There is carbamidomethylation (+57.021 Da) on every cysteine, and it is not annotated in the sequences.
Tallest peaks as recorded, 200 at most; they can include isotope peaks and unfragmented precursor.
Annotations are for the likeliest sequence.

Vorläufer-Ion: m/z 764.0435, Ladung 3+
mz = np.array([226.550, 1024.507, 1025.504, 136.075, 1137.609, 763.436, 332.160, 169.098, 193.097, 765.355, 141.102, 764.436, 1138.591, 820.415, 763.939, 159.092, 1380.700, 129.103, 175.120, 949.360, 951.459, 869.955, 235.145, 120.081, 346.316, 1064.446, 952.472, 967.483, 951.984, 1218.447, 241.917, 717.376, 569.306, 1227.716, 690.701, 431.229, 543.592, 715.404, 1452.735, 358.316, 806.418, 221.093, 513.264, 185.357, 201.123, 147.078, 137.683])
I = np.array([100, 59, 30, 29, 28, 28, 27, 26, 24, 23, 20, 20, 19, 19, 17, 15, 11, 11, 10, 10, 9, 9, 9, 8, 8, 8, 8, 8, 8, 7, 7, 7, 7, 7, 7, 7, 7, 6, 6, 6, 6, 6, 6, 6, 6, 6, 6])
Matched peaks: 175.120 (y1 +R), 717.376 (y6), 967.483 (y8 +YS), 1024.507 (y9 +G), 1137.609 (y10 +L), 569.306 (y10++), 1380.700 (y12 +GW), 820.415 (y15++ +TSA), 869.955 (y16++ +V), 951.459 (y17++ +Y), 221.093 (b2 +GY), 193.097 (a2), 141.102 (internal PA-CO), 169.098 (internal PA), 201.123 (internal VT), 332.160 (internal YPA), 431.229 (internal PAYV), 136.075 (imm. Y), 159.092 (imm. W), 1025.504 (y9 iso1)
Peptide call: GYPAYVTSAGWLGYSDEKVAR (prob. 99%)
Mods: none
Calculated monoisotopic mass: 2289.1066 Da
Share of listed intensity explained: 50%
Cleavages seen: 10 of 20
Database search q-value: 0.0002
Observed mass: 2289.109 Da
Order not shown by the fragments: G1-Y2, P3-A4, T7-A9, G10-W11, Y14-S15, D16-A20

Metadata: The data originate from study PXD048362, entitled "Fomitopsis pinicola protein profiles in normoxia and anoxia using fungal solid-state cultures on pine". Organism: Fomitopsis pinicola. Protease: trypsin. Instrument | Orbitrap Exploris 480.